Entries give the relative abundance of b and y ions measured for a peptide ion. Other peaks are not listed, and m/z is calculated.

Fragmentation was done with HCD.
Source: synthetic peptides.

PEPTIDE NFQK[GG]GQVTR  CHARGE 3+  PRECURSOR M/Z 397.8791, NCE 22
175.119[12] (y1)
188.121[5] (y3(2+))
252.150[6] (y4(2+))
262.119[21] (b2)
276.167[53] (y2)
280.661[4] (y5(2+))
316.661[8] (b4(2+))
375.235[100] (y3)
390.177[11] (b3)
401.730[45] (y6(2+))
409.201[5] (b6(2+))
465.759[43] (y7(2+))
503.294[26] (y4)
539.294[74] (y8(2+))
560.315[57] (y5)
632.315[4] (b4)
689.337[4] (b5)
817.395[8] (b6)

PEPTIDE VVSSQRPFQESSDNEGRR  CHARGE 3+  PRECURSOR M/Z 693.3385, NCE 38
175.119[100] (y1)
194.624[28] (y3(2+))
199.144[40] (b2)
316.167[100] (y5(2+))
388.242[10] (y3)
417.197[8] (y7(2+))
460.713[28] (y8(2+))
631.327[20] (y5)
657.368[12] (b6)
711.324[46] (y12(2+))
896.920[6] (y15(2+))
920.418[6] (y8)
940.436[42] (y16(2+))
952.448[10] (b17(2+))
989.970[10] (y17(2+))
1158.590[6] (b10)
1447.681[32] (b13)

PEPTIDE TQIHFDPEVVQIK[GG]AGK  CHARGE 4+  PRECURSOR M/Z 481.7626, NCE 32
147.113[48] (y1)
204.134[19] (y2)
230.114[14] (b2)
275.171[43] (y3)
371.680[10] (b6(2+))
420.206[7] (b7(2+))
480.257[10] (b4)
484.727[32] (b8(2+))
517.309[65] (y4)
534.261[12] (b9(2+))
627.325[8] (b5)
630.393[59] (y5)
742.352[42] (b6)
758.452[30] (y6)
839.405[7] (b7)
857.520[11] (y7)
968.447[100] (b8)
1067.516[44] (b9)
1166.584[5] (b10)

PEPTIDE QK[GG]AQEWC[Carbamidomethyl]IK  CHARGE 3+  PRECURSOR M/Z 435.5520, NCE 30
147.113[42] (y1)
186.106[4] (b2(2+))
221.624[3] (b3(2+))
260.197[34] (y2)
303.657[3] (y4(2+))
371.204[5] (b2)
420.228[100] (y3)
442.241[22] (b3)
570.299[5] (b4)
606.307[90] (y4)
699.342[3] (b5)
735.349[46] (y5)
863.408[6] (y6)
934.445[10] (y7)

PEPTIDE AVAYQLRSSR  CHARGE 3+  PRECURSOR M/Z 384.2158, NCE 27
171.113[8] (b2)
175.119[2] (y1)
373.717[1] (y6(2+))
455.249[10] (y7(2+))
490.767[100] (y8(2+))
540.301[8] (y9(2+))